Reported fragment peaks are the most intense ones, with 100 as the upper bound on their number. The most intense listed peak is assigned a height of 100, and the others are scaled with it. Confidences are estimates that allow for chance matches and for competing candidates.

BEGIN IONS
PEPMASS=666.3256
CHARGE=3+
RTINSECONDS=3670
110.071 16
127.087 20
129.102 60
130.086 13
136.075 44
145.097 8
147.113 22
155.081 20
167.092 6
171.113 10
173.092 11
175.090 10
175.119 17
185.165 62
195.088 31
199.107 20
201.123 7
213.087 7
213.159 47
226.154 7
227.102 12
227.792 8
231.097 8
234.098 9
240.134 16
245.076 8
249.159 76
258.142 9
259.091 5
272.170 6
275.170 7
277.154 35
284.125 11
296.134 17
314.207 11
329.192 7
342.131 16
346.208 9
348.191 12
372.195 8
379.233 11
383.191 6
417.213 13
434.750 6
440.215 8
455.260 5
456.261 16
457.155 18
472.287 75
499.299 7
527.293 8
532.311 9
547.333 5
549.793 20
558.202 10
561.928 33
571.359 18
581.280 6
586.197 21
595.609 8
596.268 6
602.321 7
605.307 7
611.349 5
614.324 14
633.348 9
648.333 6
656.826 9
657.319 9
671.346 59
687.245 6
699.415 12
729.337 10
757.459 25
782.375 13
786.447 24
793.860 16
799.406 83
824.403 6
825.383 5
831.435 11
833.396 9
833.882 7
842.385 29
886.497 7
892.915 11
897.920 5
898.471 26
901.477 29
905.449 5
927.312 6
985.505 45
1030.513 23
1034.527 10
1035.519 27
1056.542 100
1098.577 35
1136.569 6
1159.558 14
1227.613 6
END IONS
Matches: {"LVTPEDDEPDEPKSVAQK": "very strong, 99%"}
Chemical formula: C85H137N21O34
Error: -4.4 ppm
Matched intensity: 32%
Protein: Protein VAC14 homolog (Vac14, Q80WQ2)
Precursor neutral mass: 1995.955 Da
Residues the ladder does not order: L1-V2, P9-D10, P12-K13, S14-V15
Marked peaks: y1 147.113, y2 275.170, y3 346.208, y5 532.311, y7 757.459, y7++ 379.233, y8 886.497, y10 1098.577, y10++ 549.793, y11 1227.613, y11++ 614.324, y13++ 729.337, y14++ 793.860, y15++ 842.385, y15+++ 561.928, y16++ 892.915, y16+++ 595.609, b2 213.159, b3 314.207, y1-H2O 129.102, y1-NH3 130.086, y2-NH3 258.142, y8-H2O++ 434.750, y11-H2O++ 605.307, y15-H2O++ 833.396, y15-NH3++ 833.882, a2 185.165, internal-PED 342.131, internal-PEDD 457.155, internal-PEDDE 586.197, internal-PKSVAQ 611.349
Probably co-isolated: YIASVQGSAPSPR [z=2] - y1 175.119, y2 272.170, b2 277.154, b3 348.191, y5 527.293, y7 671.346, y8 799.406, y9 898.471, y10 985.505, y11 1056.542

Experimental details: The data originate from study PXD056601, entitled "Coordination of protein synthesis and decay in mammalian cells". The sample is from Mus musculus. The digestion used trypsin. The measurements used Orbitrap Exploris 480 as the mass spectrometer and HCD for fragmentation.